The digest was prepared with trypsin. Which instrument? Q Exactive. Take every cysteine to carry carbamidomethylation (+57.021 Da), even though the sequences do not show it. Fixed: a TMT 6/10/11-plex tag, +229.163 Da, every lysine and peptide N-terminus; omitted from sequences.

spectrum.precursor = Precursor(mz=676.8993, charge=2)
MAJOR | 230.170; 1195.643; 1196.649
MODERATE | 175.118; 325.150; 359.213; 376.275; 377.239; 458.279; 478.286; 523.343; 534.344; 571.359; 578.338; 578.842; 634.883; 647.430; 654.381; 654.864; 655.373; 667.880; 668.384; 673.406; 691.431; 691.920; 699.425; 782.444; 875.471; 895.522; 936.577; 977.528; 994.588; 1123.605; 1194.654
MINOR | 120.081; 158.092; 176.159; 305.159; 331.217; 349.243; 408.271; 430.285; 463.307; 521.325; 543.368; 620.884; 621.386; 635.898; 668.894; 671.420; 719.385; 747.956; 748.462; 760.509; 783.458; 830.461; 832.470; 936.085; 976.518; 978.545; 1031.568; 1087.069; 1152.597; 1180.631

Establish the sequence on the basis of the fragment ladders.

Precursor m/z 676.8993, charge 2+, neutral mass 1351.784 Da.

y ladder, read from the C-terminal end, beginning with water plus a proton (19.018):
y1 376.275: +357.257 = K(+229.16)
y2 523.343: +147.068 = F
y3 654.381: +131.038 = M
y4 782.444: +128.063 = Q
y5 895.522: +113.078 = L/I
y6 994.588: +99.066 = V
Taking the last y ion from MH+ leaves 358.20 = E with the terminal +229.16

b series, read from the N-terminus, beginning at a proton (1.007):
b1 359.213: +358.206 = E with the terminal +229.16
b2 458.279: +99.066 = V
b3 571.359: +113.080 = L/I
b4 699.425: +128.066 = Q
b5 830.461: +131.036 = M
b6 977.528: +147.067 = F
Final b -> MH+ less water: 357.25 = K(+229.16)

The matched peptide is EVIQMFK, calculated mass 1351.794 Da. Telling L from I takes more than these masses.

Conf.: 0.99
Fragment assignments: y1 (376.275); y2 (523.343); y3 (654.381); y4 (782.444); y5 (895.522); y6 (994.588); b1 (359.213); b2 (458.279); b3 (571.359); b4 (699.425); b5 (830.461); b6 (977.528); a1 (331.217); a2 (430.285); a3 (543.368); parent-NH3^2 (668.384); immonium F (120.081); whole tag (230.170)